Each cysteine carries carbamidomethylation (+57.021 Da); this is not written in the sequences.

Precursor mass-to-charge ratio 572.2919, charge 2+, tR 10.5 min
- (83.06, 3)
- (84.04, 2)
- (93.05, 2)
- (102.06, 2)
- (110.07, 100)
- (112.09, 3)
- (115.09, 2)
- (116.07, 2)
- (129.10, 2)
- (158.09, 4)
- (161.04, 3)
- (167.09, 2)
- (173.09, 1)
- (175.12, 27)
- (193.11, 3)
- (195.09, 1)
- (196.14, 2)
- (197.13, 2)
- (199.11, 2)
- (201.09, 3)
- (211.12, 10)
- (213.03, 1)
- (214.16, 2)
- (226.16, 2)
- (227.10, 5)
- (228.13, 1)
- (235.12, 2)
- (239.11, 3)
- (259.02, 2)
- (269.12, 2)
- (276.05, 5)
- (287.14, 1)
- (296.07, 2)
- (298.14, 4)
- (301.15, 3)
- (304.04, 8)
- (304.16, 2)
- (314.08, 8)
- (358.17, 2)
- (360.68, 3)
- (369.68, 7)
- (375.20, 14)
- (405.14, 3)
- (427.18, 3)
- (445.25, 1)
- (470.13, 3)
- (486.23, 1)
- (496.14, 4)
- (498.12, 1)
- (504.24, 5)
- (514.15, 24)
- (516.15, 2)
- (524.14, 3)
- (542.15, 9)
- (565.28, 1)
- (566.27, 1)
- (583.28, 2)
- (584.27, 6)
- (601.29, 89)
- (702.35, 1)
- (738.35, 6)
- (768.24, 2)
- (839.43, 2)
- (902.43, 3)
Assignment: QLAEEQAQAR 90%
Modifications: none; Chemical formula: C46H78N16O18; Calculated monoisotopic mass: 1142.5680 Da; Mass error: +1.1 ppm; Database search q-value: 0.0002; Taxon: Felis catus; Neutral mass: 1142.569 Da; Stretches of unproven order: Q1-L2, A3-E4, E5-Q6, A7-A9
Peaks accounted for: {"y1": 175.12, "y4": 445.25, "y6": 702.35, "y8": 902.43, "y1-NH3": 158.09, "a2": 214.16, "immonium E-H2O": 84.04, "immonium E": 102.06, "immonium R-NH3": 112.09}

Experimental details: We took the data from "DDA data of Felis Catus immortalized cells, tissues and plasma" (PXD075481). The sample derives from Felis catus. Resource study building a PeptideAtlas of the domestic cat proteome from immortalized feline cell lines, several tissues and serum using DDA proteomics. Tissues come from a single healthy cat, acquired as technical replicate runs; the aim is identification coverage, not comparison between groups. Recorded for this sample: material: brain tissue; health: healthy. Cleavage enzyme: trypsin. Spectra were recorded on Q Exactive HF using HCD fragmentation.